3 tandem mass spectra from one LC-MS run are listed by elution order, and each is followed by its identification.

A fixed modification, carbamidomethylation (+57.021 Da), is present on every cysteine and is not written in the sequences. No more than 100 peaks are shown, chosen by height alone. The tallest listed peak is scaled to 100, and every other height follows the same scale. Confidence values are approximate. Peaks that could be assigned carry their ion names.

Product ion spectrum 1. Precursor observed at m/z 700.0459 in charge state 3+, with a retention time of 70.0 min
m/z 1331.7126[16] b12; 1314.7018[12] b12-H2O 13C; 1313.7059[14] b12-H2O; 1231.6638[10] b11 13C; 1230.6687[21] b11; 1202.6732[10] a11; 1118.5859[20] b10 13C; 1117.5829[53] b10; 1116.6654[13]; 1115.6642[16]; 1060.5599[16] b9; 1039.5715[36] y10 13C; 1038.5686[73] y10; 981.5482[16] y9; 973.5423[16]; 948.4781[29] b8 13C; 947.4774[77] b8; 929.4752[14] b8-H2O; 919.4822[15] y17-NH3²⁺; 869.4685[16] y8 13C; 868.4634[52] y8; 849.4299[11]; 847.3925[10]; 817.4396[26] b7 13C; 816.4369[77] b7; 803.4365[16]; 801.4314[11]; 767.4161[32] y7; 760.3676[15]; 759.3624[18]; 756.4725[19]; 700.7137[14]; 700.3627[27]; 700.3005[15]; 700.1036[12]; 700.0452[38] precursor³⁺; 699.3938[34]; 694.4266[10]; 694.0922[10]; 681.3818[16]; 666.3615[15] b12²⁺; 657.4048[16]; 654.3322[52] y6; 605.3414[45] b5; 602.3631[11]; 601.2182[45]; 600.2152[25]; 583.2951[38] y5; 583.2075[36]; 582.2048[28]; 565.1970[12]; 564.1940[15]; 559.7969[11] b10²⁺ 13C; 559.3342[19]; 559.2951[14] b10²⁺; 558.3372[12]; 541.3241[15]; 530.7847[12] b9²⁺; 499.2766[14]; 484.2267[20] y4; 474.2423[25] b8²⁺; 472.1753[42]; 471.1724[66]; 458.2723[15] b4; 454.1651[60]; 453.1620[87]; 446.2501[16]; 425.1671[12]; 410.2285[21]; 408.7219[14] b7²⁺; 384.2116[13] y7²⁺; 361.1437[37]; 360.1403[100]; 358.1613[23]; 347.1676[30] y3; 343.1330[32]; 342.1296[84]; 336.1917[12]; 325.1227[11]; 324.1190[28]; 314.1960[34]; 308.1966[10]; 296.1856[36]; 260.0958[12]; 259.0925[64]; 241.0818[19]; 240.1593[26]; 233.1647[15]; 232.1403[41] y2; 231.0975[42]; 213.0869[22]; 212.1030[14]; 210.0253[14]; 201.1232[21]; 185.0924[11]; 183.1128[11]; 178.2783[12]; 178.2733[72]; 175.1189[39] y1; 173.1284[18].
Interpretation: RSTIFPNMIGLTIAVHN(deam)GR (very high, 99%)

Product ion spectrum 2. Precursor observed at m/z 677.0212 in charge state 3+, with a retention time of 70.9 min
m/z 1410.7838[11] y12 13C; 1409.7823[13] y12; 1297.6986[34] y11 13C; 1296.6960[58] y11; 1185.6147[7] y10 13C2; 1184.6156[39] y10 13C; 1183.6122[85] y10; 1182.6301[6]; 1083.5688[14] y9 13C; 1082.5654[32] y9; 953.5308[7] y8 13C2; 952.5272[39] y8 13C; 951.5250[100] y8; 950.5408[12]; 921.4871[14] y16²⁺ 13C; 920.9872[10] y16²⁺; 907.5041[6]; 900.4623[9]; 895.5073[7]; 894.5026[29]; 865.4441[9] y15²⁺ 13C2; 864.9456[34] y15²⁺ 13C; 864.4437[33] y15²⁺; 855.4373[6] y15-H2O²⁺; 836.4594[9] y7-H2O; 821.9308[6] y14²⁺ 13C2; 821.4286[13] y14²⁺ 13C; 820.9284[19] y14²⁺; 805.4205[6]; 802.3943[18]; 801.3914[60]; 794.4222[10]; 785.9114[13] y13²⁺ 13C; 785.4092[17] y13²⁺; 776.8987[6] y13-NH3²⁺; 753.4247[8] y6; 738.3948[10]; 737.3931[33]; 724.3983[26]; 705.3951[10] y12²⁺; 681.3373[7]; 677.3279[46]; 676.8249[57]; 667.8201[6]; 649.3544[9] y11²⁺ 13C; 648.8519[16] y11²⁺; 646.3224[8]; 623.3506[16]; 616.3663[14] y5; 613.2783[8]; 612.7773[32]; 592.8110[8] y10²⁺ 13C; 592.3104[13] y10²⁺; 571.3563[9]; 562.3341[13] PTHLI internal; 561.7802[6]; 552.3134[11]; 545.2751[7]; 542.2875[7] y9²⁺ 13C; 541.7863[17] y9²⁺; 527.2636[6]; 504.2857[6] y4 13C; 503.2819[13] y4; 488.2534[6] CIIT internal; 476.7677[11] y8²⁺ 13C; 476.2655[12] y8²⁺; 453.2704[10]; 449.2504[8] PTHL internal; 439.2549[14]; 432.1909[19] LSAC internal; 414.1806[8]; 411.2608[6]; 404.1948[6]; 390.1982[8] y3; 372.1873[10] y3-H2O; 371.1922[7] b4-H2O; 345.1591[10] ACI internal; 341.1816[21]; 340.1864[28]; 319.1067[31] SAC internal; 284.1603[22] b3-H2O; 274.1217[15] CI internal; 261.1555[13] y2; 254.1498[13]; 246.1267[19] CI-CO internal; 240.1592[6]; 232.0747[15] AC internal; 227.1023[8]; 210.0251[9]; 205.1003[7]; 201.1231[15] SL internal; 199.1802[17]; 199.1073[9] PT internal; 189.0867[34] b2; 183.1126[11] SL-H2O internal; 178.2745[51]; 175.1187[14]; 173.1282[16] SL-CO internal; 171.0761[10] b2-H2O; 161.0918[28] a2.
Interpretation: TSLSACIITMPTHLIQ(deam)NK (high, 90%) or TSLSACIITMPTHLIQN(deam)K (very low, 5%)
Same sequence; the site is what is uncertain.

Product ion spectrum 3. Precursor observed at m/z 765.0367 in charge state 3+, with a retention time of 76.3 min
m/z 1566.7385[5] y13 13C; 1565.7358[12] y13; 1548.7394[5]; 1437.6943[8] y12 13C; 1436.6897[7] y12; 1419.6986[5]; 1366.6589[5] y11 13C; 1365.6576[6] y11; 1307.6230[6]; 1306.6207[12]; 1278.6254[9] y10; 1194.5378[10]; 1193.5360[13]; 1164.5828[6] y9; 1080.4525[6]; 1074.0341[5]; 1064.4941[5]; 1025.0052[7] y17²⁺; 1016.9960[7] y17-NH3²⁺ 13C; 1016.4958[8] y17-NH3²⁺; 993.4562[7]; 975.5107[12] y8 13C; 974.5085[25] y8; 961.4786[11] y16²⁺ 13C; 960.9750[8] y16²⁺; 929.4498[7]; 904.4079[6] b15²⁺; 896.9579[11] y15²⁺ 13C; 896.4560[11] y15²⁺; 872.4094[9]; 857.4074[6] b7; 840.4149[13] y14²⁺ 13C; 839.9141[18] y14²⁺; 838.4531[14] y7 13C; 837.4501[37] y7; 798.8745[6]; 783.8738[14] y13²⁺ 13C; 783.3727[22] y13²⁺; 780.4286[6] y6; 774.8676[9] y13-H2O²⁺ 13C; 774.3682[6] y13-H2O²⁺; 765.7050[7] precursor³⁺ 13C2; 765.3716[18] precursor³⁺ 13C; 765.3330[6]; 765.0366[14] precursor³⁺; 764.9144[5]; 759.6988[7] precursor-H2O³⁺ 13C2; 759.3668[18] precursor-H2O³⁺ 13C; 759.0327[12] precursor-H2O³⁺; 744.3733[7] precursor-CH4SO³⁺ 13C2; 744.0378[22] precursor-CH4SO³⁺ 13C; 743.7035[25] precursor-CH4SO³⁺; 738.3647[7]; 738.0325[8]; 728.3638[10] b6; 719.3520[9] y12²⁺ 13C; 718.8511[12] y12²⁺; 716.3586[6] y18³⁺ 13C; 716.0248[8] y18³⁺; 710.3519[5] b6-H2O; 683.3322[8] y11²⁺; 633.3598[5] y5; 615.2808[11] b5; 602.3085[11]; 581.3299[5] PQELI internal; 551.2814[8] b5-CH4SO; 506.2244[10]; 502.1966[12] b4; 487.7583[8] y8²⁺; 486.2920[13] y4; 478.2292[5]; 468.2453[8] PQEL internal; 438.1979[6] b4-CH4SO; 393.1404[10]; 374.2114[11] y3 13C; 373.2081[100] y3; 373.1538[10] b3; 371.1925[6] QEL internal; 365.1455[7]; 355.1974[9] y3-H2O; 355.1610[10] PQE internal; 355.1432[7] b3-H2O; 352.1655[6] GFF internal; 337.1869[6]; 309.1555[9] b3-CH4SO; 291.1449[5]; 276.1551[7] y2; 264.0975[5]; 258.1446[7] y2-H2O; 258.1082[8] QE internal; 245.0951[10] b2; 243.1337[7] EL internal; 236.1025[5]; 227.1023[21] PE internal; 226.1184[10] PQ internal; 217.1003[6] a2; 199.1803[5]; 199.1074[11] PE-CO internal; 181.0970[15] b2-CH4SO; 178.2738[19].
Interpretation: M(ox)PQELIEASNW(kyn)HGFFLPEK (high, 90%)

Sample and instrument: Enzymatic digestion was performed using trypsin. Measurements were performed with Orbitrap Fusion Lumos as the instrument.